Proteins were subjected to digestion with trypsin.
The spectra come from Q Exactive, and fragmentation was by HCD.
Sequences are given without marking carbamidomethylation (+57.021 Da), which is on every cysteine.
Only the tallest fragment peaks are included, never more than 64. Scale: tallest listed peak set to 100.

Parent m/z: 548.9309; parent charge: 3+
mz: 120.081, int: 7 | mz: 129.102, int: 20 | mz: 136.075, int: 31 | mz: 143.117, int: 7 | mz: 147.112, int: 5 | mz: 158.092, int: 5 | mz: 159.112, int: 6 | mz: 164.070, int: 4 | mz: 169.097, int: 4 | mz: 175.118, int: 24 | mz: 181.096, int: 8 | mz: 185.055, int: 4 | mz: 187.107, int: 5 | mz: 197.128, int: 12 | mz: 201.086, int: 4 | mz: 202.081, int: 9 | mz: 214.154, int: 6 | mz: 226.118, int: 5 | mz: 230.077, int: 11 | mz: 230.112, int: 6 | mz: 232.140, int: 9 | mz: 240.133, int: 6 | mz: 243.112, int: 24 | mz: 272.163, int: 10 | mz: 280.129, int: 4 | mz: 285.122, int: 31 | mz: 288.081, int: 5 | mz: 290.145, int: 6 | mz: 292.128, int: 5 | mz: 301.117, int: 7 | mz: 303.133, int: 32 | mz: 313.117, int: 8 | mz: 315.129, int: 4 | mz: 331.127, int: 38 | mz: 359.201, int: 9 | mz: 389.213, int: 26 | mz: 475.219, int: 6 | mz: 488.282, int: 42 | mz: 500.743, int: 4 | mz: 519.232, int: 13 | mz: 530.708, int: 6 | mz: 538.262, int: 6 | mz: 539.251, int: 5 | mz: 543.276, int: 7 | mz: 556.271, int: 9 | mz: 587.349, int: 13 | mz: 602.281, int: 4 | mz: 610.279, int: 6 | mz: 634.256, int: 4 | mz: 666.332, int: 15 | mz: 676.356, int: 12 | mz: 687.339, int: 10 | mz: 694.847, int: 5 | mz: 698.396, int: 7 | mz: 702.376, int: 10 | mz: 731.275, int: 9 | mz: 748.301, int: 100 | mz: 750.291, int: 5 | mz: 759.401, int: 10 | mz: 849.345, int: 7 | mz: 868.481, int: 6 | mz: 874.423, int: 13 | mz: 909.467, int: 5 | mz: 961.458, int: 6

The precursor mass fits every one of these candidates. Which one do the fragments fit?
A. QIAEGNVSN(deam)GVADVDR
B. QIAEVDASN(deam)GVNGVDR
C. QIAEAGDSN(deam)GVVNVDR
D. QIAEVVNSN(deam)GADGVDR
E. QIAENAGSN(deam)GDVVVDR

The answer is E, QIAENAGSN(deam)GDVVVDR.

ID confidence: 0.99
Assigned peaks:
175.118,y1
290.145,y2
389.213,y3
488.282,y4
587.349,y5
702.376,y6
759.401,y7
874.423,y8
961.458,y9
602.281,y12^2
556.271,b5
158.092,y1-NH3
538.262,b5-H2O
610.279,b6-NH3
214.154,a2
288.081,internal N(deam)GD
315.129,internal AEN